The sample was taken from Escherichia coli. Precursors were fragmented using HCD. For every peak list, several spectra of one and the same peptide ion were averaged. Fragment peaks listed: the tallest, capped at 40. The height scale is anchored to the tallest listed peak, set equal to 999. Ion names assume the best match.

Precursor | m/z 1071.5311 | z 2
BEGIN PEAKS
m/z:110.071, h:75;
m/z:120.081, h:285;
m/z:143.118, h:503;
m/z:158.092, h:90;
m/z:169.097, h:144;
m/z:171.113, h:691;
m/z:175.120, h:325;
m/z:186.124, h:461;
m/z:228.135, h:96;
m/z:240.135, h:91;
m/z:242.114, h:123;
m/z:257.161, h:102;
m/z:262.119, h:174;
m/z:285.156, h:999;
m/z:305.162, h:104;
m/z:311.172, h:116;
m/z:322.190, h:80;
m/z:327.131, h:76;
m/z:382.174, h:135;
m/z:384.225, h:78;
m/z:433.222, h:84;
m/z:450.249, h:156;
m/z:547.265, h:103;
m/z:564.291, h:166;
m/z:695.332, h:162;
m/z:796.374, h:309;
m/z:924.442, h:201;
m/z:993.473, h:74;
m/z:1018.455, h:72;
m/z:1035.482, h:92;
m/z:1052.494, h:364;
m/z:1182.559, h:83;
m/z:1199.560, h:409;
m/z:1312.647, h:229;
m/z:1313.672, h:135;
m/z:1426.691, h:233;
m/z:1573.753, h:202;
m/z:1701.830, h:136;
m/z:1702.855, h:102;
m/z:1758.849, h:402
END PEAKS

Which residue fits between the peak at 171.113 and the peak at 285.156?
The residue mass of asparagine (N) is 114.043, which matches the gap of 114.043.

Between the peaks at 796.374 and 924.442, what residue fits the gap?
The separation is 128.068, consistent with glutamine (Q) at residue mass 128.059.

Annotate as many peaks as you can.
ion	m/z
y1+	175.12
y2+	322.19
y3+	450.25
y4+	564.29
y5+	695.33
y6+	796.37
y7+	924.44
y8+	1052.49
y9+	1199.56
y10+	1312.65
y11+	1426.69
y12+	1573.75
y14+	1701.83
y15+	1758.85
b2+	171.11
b3+	285.16
b4+	384.23
y1-NH3+	158.09
y2-NH3+	305.16
y3-NH3+	433.22
y4-NH3+	547.27
y8-NH3+	1035.48
y9-NH3+	1182.56
a2+	143.12
a3+	257.16
NL internal	228.14
FN internal	262.12
imm. F	120.08
y10+ 13C	1313.67
y14+ 13C	1702.86

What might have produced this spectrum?
AVNVGGAFNLFQQTMNQFR
Assignment confidence: 99%

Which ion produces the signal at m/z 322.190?
Assignment for m/z 322.190: y2+, i.e. the last 2 residues (FR), charge 1+.